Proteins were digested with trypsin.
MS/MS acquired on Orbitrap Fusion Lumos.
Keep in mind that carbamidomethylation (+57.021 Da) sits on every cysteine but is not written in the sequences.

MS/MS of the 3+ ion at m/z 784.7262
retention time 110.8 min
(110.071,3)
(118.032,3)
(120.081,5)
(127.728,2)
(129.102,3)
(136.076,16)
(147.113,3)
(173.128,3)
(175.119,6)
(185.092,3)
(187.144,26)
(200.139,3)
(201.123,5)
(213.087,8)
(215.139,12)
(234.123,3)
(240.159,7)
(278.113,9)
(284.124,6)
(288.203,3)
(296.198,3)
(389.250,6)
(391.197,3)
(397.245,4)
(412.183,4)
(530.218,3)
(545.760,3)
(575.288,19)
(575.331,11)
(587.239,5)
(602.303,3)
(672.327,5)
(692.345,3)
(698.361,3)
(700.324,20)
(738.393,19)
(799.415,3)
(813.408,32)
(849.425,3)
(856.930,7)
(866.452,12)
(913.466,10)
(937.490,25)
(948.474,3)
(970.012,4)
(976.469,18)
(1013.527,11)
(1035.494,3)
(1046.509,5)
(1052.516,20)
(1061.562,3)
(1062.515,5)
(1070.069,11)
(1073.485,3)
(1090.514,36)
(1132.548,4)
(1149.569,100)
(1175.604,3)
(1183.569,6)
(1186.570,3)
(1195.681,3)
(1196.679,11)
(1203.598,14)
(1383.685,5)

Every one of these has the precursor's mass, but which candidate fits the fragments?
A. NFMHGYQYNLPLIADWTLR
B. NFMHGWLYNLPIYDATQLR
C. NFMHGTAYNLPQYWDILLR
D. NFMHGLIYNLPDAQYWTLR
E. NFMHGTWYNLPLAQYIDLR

It's D: NFMHGLIYNLPDAQYWTLR.

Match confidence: 99%
Matched peaks:
1149.569	y9
1090.514	b9
813.408	b7
187.144	int TL-CO
937.490	y7
1052.516	y8
700.324	b6
738.393	y5
575.288	y9 2+
976.469	b8
136.076	imm Y
1203.598	b10
215.139	int TL
866.452	y6
575.331	y4
278.113	int YN
213.087	int PD
175.119	y1
389.250	y3
284.124	int PDA
1062.515	a9
672.327	a6
120.081	imm F
587.239	b5
412.183	int PDAQ
1132.548	y9-NH3
1073.485	b9-NH3
234.123	a2
530.218	b4
849.425	y6-NH3
1175.604	a10
1186.570	b10-NH3
185.092	int PD-CO
948.474	a8
602.303	b10 2+
545.760	b9 2+
288.203	y2
1035.494	y8-NH3
110.071	imm H
391.197	int IYN